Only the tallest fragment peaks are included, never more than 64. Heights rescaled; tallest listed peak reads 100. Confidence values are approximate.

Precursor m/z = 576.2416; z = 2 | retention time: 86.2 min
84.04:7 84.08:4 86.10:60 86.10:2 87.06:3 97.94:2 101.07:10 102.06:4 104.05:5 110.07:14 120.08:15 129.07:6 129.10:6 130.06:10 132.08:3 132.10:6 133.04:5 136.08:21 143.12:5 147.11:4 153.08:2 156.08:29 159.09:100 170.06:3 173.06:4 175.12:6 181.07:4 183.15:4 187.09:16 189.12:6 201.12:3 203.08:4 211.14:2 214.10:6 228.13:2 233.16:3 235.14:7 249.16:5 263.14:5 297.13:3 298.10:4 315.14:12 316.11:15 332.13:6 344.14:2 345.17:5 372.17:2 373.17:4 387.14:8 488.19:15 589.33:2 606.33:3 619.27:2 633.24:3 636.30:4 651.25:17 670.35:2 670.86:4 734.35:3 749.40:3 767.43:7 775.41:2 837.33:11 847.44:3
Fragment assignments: [(101.07, "a2"), (110.07, "imm(H)"), (129.07, "b2"), (133.04, "imm(C(cam))"), (136.08, "imm(Y)"), (156.08, "y1"), (159.09, "imm(W)"), (297.13, "b3-18"), (298.10, "y2-18"), (315.14, "b3"), (316.11, "y2"), (373.17, "internal WW"), (387.14, "y3"), (488.19, "y4"), (633.24, "y5-18"), (651.25, "y5"), (837.33, "y6")]
Possible peptides:
#1 GAWWYTAC(cam)H - 0.99
Mods: carbamidomethylation on C8 | Theoretical neutral mass: 1150.4654 Da | Matched intensity: 51% | Bond coverage: 7 of 8 | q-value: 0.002 | Termini: one end was not made by the enzyme

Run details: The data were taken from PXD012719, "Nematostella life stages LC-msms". Derived from Nematostella vectensis. Peptides were produced with trypsin as the protease. MS/MS on Q Exactive, fragmentation by HCD.